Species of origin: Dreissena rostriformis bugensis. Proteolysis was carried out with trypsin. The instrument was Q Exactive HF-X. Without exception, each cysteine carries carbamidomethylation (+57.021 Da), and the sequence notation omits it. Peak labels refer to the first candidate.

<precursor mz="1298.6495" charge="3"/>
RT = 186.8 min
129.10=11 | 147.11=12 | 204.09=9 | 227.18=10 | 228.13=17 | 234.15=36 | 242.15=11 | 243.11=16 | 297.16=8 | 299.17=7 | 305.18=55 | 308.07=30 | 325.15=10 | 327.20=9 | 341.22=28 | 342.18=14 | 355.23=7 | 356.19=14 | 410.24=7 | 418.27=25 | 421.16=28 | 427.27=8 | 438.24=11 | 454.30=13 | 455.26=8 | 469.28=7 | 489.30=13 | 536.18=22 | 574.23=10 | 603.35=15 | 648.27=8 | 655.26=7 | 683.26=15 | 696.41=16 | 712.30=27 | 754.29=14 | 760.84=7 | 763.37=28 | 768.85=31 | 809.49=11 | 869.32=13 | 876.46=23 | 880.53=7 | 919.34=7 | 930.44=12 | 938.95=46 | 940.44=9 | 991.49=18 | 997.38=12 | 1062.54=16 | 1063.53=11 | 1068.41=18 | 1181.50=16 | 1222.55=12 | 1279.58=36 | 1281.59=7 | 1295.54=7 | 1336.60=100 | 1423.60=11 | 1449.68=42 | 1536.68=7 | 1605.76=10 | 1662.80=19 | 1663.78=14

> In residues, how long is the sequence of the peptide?
Residues: 36.

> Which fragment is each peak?
mz,ion
129.10,y1-H2O
147.11,y1
227.18,internal-LL
228.13,internal-LN
234.15,y2
242.15,internal-LQ
243.11,internal-QGG
299.17,internal-ALN
305.18,y3
308.07,b2
327.20,internal-GGVI
341.22,internal-LLN
342.18,internal-QGGV
355.23,internal-ILQ
356.19,internal-LQGG
418.27,y4
421.16,b3
454.30,internal-LLNI
489.30,y5
536.18,b4
603.35,y6
655.26,a5
683.26,b5
754.29,b6
763.37,y7
869.32,b7
876.46,y8
991.49,y9
997.38,b8
1068.41,b9
1181.50,b10
1222.55,y11
1279.58,y12
1295.54,b11
1336.60,y13
1449.68,y14
1605.76,y16
1662.80,y17

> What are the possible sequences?
M(+15.99)CIDFADQALNELLNIILQGGVIGGCADLCNALASK - 90%

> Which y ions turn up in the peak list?
y1, y2, y3, y4, y5, y6, y7, y8, y9, y11, y12, y13, y14, y16 and y17.

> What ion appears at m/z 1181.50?
Peak at m/z 1181.50, assigned b10: the first 10 residues (MCIDFADQAL), charge 1+.

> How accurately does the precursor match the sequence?
The error is +11.2 ppm relative to the theoretical m/z of 1298.6350.

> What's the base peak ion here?
The ion observed at m/z 1336.60 is y13. It represents the last 13 residues (GGCADLCNALASK), charge 1+.